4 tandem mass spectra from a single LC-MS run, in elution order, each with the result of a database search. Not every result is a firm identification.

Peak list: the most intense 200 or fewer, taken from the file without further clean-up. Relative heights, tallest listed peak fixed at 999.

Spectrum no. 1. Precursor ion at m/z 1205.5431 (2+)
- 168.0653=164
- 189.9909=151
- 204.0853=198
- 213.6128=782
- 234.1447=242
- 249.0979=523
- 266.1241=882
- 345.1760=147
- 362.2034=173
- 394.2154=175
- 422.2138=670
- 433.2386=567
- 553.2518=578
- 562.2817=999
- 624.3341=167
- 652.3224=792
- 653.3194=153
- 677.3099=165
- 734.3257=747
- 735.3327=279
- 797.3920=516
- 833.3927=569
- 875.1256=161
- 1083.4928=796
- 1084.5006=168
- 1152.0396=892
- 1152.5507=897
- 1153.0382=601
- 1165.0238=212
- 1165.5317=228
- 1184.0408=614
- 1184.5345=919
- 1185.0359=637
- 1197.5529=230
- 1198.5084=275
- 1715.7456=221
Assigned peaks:
- y2+, 234.1447
- b2-NH3+, 249.0979
- b2+, 266.1241
- y3-NH3+, 345.1760
- y3+, 362.2034
- a4+, 394.2154
- b4+, 422.2138
- y4+, 433.2386
- b5+, 553.2518
- y5+, 562.2817
- b6+, 652.3224
- y6+, 677.3099
- y7+, 734.3257
- y7+ 13C, 735.3327
- y8+, 833.3927
- b16-NH3+, 1715.7456
Sequence: HQGVMVGMGLKDC[+57.0215]YVGDEAQSK at M+1 [90%]
Mods: carbamidomethylation on C13 | Theoretical neutral mass: 2408.0923 Da | Share of listed intensity explained: 47% | Organism: Dreissena polymorpha

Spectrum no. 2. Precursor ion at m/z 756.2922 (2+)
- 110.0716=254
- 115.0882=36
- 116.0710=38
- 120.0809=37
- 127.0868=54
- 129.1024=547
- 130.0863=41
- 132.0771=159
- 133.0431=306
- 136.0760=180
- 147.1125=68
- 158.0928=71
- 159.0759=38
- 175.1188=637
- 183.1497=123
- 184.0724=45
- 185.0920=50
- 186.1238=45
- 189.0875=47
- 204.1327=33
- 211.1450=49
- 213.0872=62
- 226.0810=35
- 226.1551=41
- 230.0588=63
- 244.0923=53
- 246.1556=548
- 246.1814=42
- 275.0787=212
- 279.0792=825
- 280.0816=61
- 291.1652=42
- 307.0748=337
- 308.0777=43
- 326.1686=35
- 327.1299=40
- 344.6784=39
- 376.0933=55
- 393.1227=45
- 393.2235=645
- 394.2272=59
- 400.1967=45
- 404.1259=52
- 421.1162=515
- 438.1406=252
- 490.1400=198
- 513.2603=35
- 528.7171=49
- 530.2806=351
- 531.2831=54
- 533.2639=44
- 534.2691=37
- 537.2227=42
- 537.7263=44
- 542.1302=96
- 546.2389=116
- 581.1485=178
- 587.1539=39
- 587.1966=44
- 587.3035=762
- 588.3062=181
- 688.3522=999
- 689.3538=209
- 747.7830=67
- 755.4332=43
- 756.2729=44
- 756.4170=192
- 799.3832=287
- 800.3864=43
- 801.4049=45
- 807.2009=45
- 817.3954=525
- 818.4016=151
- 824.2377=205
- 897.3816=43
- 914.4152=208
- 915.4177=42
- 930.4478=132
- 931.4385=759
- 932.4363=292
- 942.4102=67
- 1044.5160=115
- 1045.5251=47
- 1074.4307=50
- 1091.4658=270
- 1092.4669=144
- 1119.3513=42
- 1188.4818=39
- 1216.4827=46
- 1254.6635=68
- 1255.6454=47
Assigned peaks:
- Imm-H, 110.0716
- Imm-F, 120.0809
- a1+, 133.0431
- Imm-Y, 136.0760
- y1-NH3+, 158.0928
- TG internal, 159.0759
- y1+, 175.1188
- NE-H2O internal, 226.0810
- NE internal, 244.0923
- y2+, 246.1556
- C[+57.0215]N internal, 275.0787
- y6++, 344.6784
- a3+, 393.1227
- y3+, 393.2235
- y3+ 13C, 394.2272
- y7-H2O++, 400.1967
- C[+57.0215]NE internal, 404.1259
- b3+, 421.1162
- y4-NH3+, 513.2603
- y4+, 530.2806
- y4+ 13C, 531.2831
- y9-NH3++, 537.7263
- y9++, 546.2389
- b4+, 581.1485
- y5+, 587.3035
- y5+ 13C, 588.3062
- y6+, 688.3522
- y6+ 13C, 689.3538
- precursor-NH3++, 747.7830
- y7-H2O+, 799.3832
- y7-H2O+ 13C, 800.3864
- b6-NH3+, 807.2009
- y7+, 817.3954
- y7+ 13C, 818.4016
- b6+, 824.2377
- y8-NH3+, 914.4152
- y8-NH3+ 13C, 915.4177
- y8+, 931.4385
- y8+ 13C, 932.4363
- y9-NH3+, 1074.4307
- y9+, 1091.4658
- y9+ 13C, 1092.4669
- b9+, 1119.3513
- y10+, 1188.4818
Sequence: C[+57.0215]YN[-17.0265]C[+57.0215]NETGHFAR [55%]; else none of these [45%]

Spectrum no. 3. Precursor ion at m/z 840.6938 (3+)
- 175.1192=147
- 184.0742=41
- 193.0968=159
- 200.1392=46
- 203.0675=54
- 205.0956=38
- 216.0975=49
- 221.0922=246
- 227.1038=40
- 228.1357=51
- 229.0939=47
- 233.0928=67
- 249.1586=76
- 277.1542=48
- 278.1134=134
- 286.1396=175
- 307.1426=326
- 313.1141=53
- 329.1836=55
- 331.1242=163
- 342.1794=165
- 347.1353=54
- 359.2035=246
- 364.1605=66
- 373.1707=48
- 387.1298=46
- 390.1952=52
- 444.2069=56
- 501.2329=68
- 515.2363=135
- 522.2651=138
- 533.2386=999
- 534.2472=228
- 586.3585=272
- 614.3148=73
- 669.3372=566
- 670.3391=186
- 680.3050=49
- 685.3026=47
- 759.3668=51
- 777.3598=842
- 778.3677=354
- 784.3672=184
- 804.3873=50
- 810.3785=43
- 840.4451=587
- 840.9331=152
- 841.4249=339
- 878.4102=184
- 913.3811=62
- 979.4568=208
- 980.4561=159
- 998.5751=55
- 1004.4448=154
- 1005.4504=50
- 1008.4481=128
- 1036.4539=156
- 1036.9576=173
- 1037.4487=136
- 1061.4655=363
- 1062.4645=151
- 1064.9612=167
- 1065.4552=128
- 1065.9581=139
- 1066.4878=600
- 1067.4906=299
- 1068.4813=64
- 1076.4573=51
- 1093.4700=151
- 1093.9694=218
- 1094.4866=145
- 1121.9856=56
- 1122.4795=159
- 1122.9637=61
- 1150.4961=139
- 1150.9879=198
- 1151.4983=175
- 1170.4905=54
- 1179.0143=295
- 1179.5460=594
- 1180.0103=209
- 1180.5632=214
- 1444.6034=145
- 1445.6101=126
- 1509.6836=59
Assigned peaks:
- y1+, 175.1192
- a2+, 193.0968
- b2+, 221.0922
- GGGG internal, 229.0939
- b3+, 278.1134
- y3-NH3+, 342.1794
- y3+, 359.2035
- y4+, 522.2651
- y5+, 669.3372
- y5+ 13C, 670.3391
- y6+, 784.3672
- y8+, 1004.4448
- y8+ 13C, 1005.4504
- y20++, 1036.4539
- y20++ 13C, 1036.9576
- y9+, 1061.4655
- y9+ 13C, 1062.4645
- y21++, 1064.9612
- y21++ 13C, 1065.4552
- y21++ 13C2, 1065.9581
- b14+, 1076.4573
- y22++, 1093.4700
- y22++ 13C, 1093.9694
- y23++, 1121.9856
- y24++, 1150.4961
- y24++ 13C, 1150.9879
- y24++ 13C2, 1151.4983
- y25-NH3++, 1170.4905
- y25++, 1179.0143
- y12+, 1444.6034
- y12+ 13C, 1445.6101
Sequence: YGGGGGGGGGGRGD[+14.0157]YGYGGYDFYPSR [55%]; else YGGGGGGGGGGR[+14.0157]GDYGYGGYDFYPSR [30%]; else none of these [15%]
Organism: Dreissena polymorpha

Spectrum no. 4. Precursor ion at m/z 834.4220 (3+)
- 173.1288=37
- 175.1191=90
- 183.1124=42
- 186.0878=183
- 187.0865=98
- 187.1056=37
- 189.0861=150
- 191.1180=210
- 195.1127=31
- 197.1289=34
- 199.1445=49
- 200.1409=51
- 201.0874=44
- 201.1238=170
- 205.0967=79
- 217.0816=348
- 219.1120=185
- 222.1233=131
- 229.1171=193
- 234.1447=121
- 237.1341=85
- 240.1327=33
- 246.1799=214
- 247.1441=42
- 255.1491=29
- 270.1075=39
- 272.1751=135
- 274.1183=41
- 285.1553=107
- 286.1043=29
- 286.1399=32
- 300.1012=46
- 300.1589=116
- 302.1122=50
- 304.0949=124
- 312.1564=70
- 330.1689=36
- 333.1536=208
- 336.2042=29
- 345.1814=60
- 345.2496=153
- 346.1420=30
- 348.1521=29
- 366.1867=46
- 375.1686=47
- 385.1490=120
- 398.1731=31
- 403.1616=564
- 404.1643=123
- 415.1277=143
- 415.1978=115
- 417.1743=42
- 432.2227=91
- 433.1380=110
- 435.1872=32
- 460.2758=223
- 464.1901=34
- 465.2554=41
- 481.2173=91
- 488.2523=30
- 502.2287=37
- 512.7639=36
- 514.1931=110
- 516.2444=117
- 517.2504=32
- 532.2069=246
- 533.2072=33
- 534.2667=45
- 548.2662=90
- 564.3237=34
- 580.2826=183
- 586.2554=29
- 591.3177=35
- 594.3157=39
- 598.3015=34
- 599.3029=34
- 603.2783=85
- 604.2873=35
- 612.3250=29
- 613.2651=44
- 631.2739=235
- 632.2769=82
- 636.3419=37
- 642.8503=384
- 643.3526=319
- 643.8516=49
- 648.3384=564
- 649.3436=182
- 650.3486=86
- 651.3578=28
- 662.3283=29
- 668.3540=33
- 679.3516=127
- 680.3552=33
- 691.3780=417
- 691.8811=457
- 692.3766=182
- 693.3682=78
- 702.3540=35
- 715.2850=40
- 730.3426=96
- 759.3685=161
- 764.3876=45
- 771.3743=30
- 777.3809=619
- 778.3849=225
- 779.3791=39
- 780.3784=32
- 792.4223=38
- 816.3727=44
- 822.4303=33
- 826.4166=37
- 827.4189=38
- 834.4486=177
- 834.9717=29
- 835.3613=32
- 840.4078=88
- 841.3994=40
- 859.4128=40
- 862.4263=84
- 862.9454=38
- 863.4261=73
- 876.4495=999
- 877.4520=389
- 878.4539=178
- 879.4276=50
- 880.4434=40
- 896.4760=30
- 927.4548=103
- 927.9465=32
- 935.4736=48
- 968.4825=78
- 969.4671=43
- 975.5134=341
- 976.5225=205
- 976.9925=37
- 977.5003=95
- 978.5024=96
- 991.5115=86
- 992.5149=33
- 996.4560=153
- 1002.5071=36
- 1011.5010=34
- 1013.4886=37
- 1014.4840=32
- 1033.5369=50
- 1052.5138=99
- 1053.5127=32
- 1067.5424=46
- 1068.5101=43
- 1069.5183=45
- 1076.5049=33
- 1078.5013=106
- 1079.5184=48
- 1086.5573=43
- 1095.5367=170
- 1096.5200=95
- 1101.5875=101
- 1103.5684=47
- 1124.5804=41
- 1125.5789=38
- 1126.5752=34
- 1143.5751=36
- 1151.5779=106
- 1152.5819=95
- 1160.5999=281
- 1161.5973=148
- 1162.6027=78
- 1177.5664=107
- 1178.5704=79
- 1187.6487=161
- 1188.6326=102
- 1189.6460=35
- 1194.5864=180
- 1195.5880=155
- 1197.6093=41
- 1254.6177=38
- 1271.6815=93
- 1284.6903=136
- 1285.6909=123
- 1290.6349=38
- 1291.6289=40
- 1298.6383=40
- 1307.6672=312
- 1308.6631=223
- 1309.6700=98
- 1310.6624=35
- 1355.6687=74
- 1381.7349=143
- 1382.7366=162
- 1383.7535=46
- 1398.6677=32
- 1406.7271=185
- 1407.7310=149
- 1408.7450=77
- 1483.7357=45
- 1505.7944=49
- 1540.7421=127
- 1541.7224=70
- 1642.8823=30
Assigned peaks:
- y3++, 173.1288
- GQ internal, 186.0878
- a2+, 189.0861
- VV internal, 199.1445
- LD-CO internal, 201.1238
- FG internal, 205.0967
- b2+, 217.0816
- LD internal, 229.1171
- HV internal, 237.1341
- y2+, 246.1799
- VF internal, 247.1441
- DW-CO internal, 274.1183
- GQV internal, 285.1553
- LDG internal, 286.1399
- DW internal, 302.1122
- GMD internal, 304.0949
- FGQ internal, 333.1536
- HVV internal, 336.2042
- y3+, 345.2496
- MDV internal, 346.1420
- GK[+43.0058]H internal, 366.1867
- a3+, 375.1686
- b3-H2O+, 385.1490
- b3+, 403.1616
- b3+ 13C, 404.1643
- DWL internal, 415.1978
- VFGQ internal, 432.2227
- EGMD internal, 433.1380
- y4+, 460.2758
- GK[+43.0058]HV internal, 465.2554
- DGK[+43.0058]H internal, 481.2173
- a4+, 488.2523
- b4+, 516.2444
- b4+ 13C, 517.2504
- b9++, 548.2662
- y5+, 591.3177
- a5+, 603.2783
- a5+ 13C, 604.2873
- b5-H2O+, 613.2651
- b5+, 631.2739
- b5+ 13C, 632.2769
- y6+, 648.3384
- y6+ 13C, 649.3436
- y6+ 13C2, 650.3486
- y6+ 13C3, 651.3578
- b11-H2O++, 662.3283
- y7-H2O+, 759.3685
- y7+, 777.3809
- y7+ 13C, 778.3849
- y8-NH3+, 859.4128
- b15++, 862.9454
- y8+, 876.4495
- y8+ 13C, 877.4520
- y8+ 13C2, 878.4539
- b16++, 927.4548
- y9+, 975.5134
- y9+ 13C, 976.5225
- b8+, 996.4560
- b9-NH3+, 1078.5013
- y10-NH3+, 1086.5573
- b9+, 1095.5367
- y10+, 1103.5684
- y11-NH3+, 1143.5751
- y11+, 1160.5999
- y11+ 13C, 1161.5973
- y11+ 13C2, 1162.6027
- b10-NH3+, 1177.5664
- b10-NH3+ 13C, 1178.5704
- b10+, 1194.5864
- b10+ 13C, 1195.5880
- y12-NH3+, 1290.6349
- y12-NH3+ 13C, 1291.6289
- y12+, 1307.6672
- y12+ 13C, 1308.6631
- y12+ 13C2, 1309.6700
- y12+ 13C3, 1310.6624
- b12+, 1398.6677
- y13+, 1406.7271
- y13+ 13C, 1407.7310
- y13+ 13C2, 1408.7450
- y14+, 1505.7944
- y15+, 1642.8823
Sequence: TDWLDGK[+43.0058]HVVFGQVVEGMDVVK [90%]
Mods: carbamylation on K7 | Theoretical neutral mass: 2500.2420 Da | Precursor error: +0.8 ppm | Share of listed intensity explained: 56%

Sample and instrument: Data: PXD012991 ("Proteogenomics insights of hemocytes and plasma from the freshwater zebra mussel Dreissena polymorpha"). Source organism: Dreissena polymorpha. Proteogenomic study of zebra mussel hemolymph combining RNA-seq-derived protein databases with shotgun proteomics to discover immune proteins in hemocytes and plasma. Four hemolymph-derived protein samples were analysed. Peptides were generated by digestion with trypsin. The data come from Q Exactive.